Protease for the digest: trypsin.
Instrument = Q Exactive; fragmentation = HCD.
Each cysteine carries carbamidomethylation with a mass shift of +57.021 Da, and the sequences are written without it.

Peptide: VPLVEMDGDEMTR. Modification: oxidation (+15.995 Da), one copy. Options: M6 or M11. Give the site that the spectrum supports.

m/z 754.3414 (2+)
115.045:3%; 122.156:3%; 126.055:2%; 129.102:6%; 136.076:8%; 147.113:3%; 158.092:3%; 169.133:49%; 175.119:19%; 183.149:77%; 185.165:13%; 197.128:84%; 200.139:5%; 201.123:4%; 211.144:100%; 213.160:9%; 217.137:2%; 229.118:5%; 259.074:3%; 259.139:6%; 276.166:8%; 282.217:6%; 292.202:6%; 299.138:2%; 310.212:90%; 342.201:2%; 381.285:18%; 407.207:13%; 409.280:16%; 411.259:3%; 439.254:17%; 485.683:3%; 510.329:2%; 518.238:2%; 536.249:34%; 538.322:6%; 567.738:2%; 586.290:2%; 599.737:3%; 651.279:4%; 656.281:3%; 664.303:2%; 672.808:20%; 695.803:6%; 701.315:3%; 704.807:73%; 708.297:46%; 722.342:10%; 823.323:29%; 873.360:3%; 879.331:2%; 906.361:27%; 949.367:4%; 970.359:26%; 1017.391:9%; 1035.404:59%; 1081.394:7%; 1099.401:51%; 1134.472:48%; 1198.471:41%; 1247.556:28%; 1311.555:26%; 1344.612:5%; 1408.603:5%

Site assignment: M6 (VPLVEM(+15.99)DGDEMTR). The modification must be on M6, not on M11, to fit y4 at 536.249, y6 at 708.297 and y7 at 823.323.

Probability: 0.99
Peak identities:
| m/z | ion |
|---|---|
| 175.119 | y1 |
| 276.166 | y2 |
| 407.207 | y3 |
| 536.249 | y4 |
| 651.279 | y5 |
| 708.297 | y6 |
| 823.323 | y7 |
| 970.359 | y8 |
| 485.683 | y8^2 |
| 1099.401 | y9 |
| 1198.471 | y10 |
| 599.737 | y10^2 |
| 1311.555 | y11 |
| 656.281 | y11^2 |
| 1408.603 | y12 |
| 704.807 | y12^2 |
| 197.128 | b2 |
| 310.212 | b3 |
| 409.280 | b4 |
| 538.322 | b5 |
| 158.092 | y1-NH3 |
| 259.139 | y2-NH3 |
| 518.238 | y4-H2O |
| 906.361 | y8-CH4SO |
| 1035.404 | y9-CH4SO |
| 1081.394 | y9-H2O |
| 1134.472 | y10-CH4SO |
| 567.738 | y10-CH4SO^2 |
| 1247.556 | y11-CH4SO |
| 1344.612 | y12-CH4SO |
| 672.808 | y12-CH4SO^2 |
| 695.803 | y12-H2O^2 |
| 292.202 | b3-H2O |
| 169.133 | a2 |
| 282.217 | a3 |
| 381.285 | a4 |
| 510.329 | a5 |
| 722.342 | prec-CH4SO^2 |
| 183.149 | internal PL-CO |
| 185.165 | internal LV-CO |
| 201.123 | internal VE-CO |
| 211.144 | internal PL |
| 213.160 | internal LV |
| 229.118 | internal VE |
| 342.201 | internal LVE |
| 439.254 | internal PLVE |
| 586.290 | internal PLVEM(+15.99) |
| 701.315 | internal PLVEM(+15.99)D |